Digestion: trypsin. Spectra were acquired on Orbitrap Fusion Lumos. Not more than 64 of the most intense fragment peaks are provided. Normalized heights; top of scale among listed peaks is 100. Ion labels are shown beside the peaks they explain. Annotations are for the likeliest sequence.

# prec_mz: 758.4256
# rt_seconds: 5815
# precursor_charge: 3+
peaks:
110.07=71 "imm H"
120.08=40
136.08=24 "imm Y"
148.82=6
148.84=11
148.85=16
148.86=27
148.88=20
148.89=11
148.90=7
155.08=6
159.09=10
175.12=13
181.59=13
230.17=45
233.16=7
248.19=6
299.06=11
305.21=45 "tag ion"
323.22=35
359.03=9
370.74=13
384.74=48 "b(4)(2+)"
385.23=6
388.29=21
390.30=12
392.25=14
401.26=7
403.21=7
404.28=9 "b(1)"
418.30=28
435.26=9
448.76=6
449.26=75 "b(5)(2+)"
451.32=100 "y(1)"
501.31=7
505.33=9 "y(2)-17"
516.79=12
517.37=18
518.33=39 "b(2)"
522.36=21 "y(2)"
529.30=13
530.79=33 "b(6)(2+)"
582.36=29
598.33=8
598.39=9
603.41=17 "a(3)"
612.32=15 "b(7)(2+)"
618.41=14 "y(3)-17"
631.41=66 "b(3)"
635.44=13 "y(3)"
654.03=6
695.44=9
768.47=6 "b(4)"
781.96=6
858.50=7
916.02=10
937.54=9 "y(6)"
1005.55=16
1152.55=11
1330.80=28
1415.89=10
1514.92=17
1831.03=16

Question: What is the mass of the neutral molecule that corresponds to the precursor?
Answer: Applying (m/z − 1.00728) × 3 yields 2272.255 Da.

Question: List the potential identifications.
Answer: {"(tmtpro)-VNIHEYYLGNMLAK(tmtpro)": "confident"}

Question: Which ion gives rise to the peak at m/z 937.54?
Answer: Peak m/z 937.54 -> y(6): the last 6 residues (GNMLAK), charge 1+.

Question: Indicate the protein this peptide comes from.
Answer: Endoplasmic reticulum lectin 1 (Erlec1, Q8VEH8), residues 144 to 157.

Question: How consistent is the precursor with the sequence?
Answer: That is an error of +0.6 ppm, since the calculated m/z is 758.4251.

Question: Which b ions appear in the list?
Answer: b1, b2, b3, b4, b5, b6 and b7.